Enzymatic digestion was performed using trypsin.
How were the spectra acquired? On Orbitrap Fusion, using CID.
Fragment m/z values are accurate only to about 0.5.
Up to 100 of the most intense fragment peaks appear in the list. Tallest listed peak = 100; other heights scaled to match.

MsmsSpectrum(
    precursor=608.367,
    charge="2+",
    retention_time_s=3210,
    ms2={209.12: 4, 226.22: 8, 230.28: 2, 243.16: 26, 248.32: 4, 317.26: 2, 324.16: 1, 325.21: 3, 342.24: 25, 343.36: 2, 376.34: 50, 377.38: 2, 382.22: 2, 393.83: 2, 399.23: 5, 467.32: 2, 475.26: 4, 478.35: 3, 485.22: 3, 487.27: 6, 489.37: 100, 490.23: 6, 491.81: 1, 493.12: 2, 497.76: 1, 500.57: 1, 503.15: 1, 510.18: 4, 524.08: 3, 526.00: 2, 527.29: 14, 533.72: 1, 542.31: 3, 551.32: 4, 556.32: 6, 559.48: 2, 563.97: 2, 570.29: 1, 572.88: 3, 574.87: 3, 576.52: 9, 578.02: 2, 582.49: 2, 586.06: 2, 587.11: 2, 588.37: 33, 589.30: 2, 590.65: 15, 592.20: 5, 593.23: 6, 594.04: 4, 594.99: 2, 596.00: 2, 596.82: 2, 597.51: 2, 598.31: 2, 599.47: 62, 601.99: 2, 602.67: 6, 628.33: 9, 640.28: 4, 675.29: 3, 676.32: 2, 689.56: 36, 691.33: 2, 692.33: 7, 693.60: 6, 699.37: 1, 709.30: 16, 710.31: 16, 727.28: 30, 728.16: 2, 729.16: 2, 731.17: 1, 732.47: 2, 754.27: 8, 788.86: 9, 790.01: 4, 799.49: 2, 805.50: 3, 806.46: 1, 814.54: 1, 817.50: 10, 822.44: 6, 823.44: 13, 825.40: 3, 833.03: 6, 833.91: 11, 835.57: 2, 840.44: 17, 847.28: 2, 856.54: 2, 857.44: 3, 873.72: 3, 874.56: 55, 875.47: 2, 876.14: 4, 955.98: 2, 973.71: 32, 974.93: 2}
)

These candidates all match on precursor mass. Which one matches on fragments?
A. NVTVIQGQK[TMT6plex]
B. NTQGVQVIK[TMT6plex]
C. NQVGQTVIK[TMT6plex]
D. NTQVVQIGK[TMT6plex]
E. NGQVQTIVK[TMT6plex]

NQVGQTVIK[TMT6plex], labeled C. b and y ions matched in the spectrum: 5 for A, 8 for B, 16 for C, 5 for D and 10 for E.

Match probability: 99%
Ion assignments: 226.22 b2-NH3; 243.16 b2; 325.21 b3-NH3; 342.24 b3; 376.34 y1; 377.38 y1 isotope; 382.22 b4-NH3; 399.23 b4; 489.37 y2; 490.23 y2 isotope; 510.18 b5-NH3; 527.29 b5; 588.37 y3; 589.30 y3 isotope; 599.47 parent-H2O^2; 628.33 b6; 689.56 y4; 709.30 b7-H2O; 710.31 b7-NH3; 727.28 b7; 728.16 b7 isotope; 817.50 y5; 822.44 b8-H2O; 823.44 b8-NH3; 840.44 b8; 874.56 y6; 875.47 y6 isotope; 973.71 y7